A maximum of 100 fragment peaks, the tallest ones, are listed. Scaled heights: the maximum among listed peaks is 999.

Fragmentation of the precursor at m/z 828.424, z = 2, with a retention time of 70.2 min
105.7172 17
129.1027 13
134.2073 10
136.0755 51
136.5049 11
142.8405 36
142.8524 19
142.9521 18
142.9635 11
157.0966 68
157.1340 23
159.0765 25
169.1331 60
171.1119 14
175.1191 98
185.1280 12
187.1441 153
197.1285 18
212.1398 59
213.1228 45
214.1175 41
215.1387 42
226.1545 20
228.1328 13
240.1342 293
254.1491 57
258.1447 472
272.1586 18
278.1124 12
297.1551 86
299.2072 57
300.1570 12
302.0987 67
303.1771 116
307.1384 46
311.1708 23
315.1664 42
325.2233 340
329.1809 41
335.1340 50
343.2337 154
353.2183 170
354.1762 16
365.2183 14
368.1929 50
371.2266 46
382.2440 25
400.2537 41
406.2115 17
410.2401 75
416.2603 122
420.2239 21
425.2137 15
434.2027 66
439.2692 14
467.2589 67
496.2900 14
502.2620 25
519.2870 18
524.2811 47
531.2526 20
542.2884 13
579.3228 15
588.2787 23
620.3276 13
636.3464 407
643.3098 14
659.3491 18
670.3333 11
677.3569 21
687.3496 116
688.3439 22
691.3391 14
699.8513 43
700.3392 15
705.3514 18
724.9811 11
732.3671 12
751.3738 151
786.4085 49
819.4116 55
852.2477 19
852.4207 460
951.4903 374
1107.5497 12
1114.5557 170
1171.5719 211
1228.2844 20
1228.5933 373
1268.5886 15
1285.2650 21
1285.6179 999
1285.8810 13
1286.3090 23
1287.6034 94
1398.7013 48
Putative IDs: {"VGTIGGGYVTDGYIQR": 0.99}
Mods: none; Calculated mass: 1654.8315 Da; Matched intensity: 77%; Source protein: Translation initiation factor IF-2 (infB, A0A3S6QUA8); Protein's organism: Liquorilactobacillus hordei; Precursor neutral mass: 1654.833 Da; Order not shown by the fragments: V1-G2
Fragment matches: y12+ at 1285.6179, b3+ at 258.1447, y7+ at 852.4207, y5+ at 636.3464, y8+ at 951.4903, y11+ at 1228.5933, b3-H2O+ at 240.1342, y10+ at 1171.5719, b4-H2O+ at 353.2183, y9+ at 1114.5557, a4+ at 343.2337, TI-CO internal at 187.1441, y6+ at 751.3738, y3+ at 416.2603, b8-H2O+ at 687.3496, y2+ at 303.1771, y1+ at 175.1191, b5-H2O+ at 410.2401, b2+ at 157.0966, b6-H2O+ at 467.2589, GTI-H2O internal at 254.1491, precursor-H2O++ at 819.4116, imm. Y at 136.0755, GGGY internal at 335.1340, b9-H2O+ at 786.4085, y13+ at 1398.7013, b7-H2O+ at 524.2811, b4+ at 371.2266, y13++ at 699.8513, TI internal at 215.1387, GTIG internal at 329.1809, GT internal at 159.0765, a8+ at 677.3569, b8+ at 705.3514, GTI internal at 272.1586, TI-H2O internal at 197.1285, y4+ at 579.3228, y12-NH3+ at 1268.5886, y13-NH3++ at 691.3391, IG internal at 171.1119, y12++ at 643.3098, b7+ at 542.2884, IGG internal at 228.1328, a2+ at 129.1027, GGY internal at 278.1124

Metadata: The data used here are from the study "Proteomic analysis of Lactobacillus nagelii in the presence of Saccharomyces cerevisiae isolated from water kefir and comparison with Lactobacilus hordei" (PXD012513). Sample conditions: organism: Liquorilactobacillus hordei; strain: TMW 1.1822; material: whole culture cells; treatment: none (single culture); time: 10 hour; medium: water kefir medium. The proteins underwent trypsin digestion. Run on Q Exactive HF, fragmented with HCD.